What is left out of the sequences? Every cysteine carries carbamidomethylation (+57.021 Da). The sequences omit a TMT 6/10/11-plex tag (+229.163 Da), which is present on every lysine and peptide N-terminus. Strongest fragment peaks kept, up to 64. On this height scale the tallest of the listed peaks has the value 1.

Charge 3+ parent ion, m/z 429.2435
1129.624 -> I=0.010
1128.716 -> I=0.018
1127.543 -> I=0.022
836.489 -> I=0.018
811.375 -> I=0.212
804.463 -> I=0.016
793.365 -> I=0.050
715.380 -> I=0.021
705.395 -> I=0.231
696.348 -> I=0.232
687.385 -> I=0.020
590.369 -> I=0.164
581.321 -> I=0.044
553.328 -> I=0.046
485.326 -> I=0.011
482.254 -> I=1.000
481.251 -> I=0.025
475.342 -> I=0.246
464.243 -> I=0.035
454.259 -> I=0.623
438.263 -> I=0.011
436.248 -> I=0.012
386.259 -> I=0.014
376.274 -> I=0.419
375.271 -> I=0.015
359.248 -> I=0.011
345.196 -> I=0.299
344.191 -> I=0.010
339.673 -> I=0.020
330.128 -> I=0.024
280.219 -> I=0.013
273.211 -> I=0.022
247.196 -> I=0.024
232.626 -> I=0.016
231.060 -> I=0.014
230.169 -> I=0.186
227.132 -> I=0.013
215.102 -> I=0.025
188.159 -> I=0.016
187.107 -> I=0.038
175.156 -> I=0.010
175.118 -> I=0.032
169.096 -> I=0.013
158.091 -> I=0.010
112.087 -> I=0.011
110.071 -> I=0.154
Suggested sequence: DHVDDVK, high, 99%
Calculated monoisotopic mass: 1284.7080 Da; Intensity explained: 92%; Bonds covered: 6 of 6; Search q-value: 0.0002; Protein match: L-type lectin-like domain-containing protein (NEMVEDRAFT_v1g82673, A7RII2); Taxon: Nematostella vectensis; Stretches of unproven order: none
Explained peaks:
1129.624 -> I=0.010 [n/a]
1128.716 -> I=0.018 [n/a]
1127.543 -> I=0.022 [n/a]
836.489 -> I=0.018 [n/a]
811.375 -> I=0.212 [b5+]
804.463 -> I=0.016 [y5+]
793.365 -> I=0.050 [b5-H2O+]
715.380 -> I=0.021 [n/a]
705.395 -> I=0.231 [y4+]
696.348 -> I=0.232 [b4+]
687.385 -> I=0.020 [y4-H2O+]
590.369 -> I=0.164 [y3+]
581.321 -> I=0.044 [b3+]
553.328 -> I=0.046 [a3+]
485.326 -> I=0.011 [n/a]
482.254 -> I=1.000 [b2+]
481.251 -> I=0.025 [n/a]
475.342 -> I=0.246 [y2+]
464.243 -> I=0.035 [b2-H2O+]
454.259 -> I=0.623 [a2+]
438.263 -> I=0.011 [n/a]
436.248 -> I=0.012 [n/a]
386.259 -> I=0.014 [n/a]
376.274 -> I=0.419 [y1+]
375.271 -> I=0.015 [n/a]
359.248 -> I=0.011 [y1-NH3+]
345.196 -> I=0.299 [b1+]
344.191 -> I=0.010 [n/a]
339.673 -> I=0.020 [b4-H2O++]
330.128 -> I=0.024 [int(VDD)]
280.219 -> I=0.013 [n/a]
273.211 -> I=0.022 [n/a]
247.196 -> I=0.024 [n/a]
232.626 -> I=0.016 [b2-H2O++]
231.060 -> I=0.014 [int(DD)]
230.169 -> I=0.186 [whole tag]
227.132 -> I=0.013 [n/a]
215.102 -> I=0.025 [int(VD)]
188.159 -> I=0.016 [n/a]
187.107 -> I=0.038 [int(VD-CO)]
175.156 -> I=0.010 [n/a]
175.118 -> I=0.032 [n/a]
169.096 -> I=0.013 [n/a]
158.091 -> I=0.010 [n/a]
112.087 -> I=0.011 [n/a]
110.071 -> I=0.154 [immonium H]

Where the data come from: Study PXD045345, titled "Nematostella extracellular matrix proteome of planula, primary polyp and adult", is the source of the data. The sample under study is from Nematostella vectensis. Recorded for this sample: material: decellularized mesoglea (extracellular matrix). Proteins were digested with trypsin. Instrument for these spectra: Q Exactive.